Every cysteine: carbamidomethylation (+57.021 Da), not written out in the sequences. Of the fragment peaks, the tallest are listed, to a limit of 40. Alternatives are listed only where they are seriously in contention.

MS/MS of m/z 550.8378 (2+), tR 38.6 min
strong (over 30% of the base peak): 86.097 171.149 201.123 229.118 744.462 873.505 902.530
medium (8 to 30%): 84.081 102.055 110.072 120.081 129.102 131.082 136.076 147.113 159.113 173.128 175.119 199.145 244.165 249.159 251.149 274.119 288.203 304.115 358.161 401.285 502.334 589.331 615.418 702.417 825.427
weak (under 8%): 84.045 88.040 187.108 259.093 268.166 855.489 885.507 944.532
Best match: VVSILTLAER [0.90]
Calculated mass: 1099.6601 Da | Error: +0.9 ppm | Backbone bonds with an ion: 4 of 9 | Stretches of unproven order: S3-I4, T6-E9
Peak annotations:
  84.045 immonium E-H2O
  86.097 immonium L/I
  102.055 immonium E
  171.149 a2
  175.119 y1
  199.145 b2
  268.166 b3-H2O
  589.331 y5
  702.417 y6
  885.507 y8-NH3
  902.530 y8
Probable co-eluting peptide: DLEELTLIR/2 at m/z 551.31, with b2 229.118, y2 288.203, b3 358.161, y3 401.285, y4 502.334, y5 615.418, y6 744.462, y7 873.505

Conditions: The sample material stems from Pocillopora acuta. The sample: material: whole larvae (pool of 10); time: stage 4 settler. Proteins were subjected to digestion with trypsin. Data were collected with HCD fragmentation on Q Exactive HF.